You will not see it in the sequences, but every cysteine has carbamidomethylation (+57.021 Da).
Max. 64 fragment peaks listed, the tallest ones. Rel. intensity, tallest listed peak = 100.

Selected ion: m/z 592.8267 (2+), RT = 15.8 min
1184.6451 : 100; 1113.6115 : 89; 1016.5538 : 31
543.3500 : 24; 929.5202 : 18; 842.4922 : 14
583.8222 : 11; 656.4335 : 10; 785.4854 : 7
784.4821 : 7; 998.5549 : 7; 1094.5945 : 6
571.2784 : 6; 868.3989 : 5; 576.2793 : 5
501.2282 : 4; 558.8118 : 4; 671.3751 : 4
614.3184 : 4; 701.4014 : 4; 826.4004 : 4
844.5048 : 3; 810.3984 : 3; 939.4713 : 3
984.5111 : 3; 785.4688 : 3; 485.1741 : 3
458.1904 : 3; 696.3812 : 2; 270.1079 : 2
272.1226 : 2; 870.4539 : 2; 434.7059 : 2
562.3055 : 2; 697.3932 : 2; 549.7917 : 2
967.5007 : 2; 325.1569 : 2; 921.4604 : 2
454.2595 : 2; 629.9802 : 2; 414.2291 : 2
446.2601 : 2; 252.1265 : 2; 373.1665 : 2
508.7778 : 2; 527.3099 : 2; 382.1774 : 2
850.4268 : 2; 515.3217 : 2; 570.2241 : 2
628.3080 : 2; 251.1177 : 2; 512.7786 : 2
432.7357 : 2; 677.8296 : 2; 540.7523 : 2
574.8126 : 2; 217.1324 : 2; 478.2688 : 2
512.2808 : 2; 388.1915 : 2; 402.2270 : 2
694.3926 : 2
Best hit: APSSGELPSLVK, 0.99
Mods: none
Calculated monoisotopic mass: 1183.6449 Da
Error: -5.1 ppm
Explained intensity: 72%
Bonds covered: 9 of 11
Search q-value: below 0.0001
From protein: Peptidase M23 (Amuc_0465, B2UNJ1)
Location: 251-262
Order not fixed by the main ion series: P8-S9, V11-K12
Explained peaks: 1184.6451 (precursor), 1113.6115 (y11), 1016.5538 (y10), 543.3500 (y5), 929.5202 (y9), 842.4922 (y8), 583.8222 (precursor-H2O++), 656.4335 (y6), 998.5549 (y10-H2O), 826.4004 (b9), 939.4713 (b10), 785.4688 (y7), 272.1226 (int(PSS)), 325.1569 (b4-H2O), 921.4604 (b10-H2O), 508.7778 (y10++), 382.1774 (b5-H2O)

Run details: The sample analysed here came from Akkermansia muciniphila ATCC BAA-835. Protease used: trypsin. Mass spectrometer: timsTOF Pro.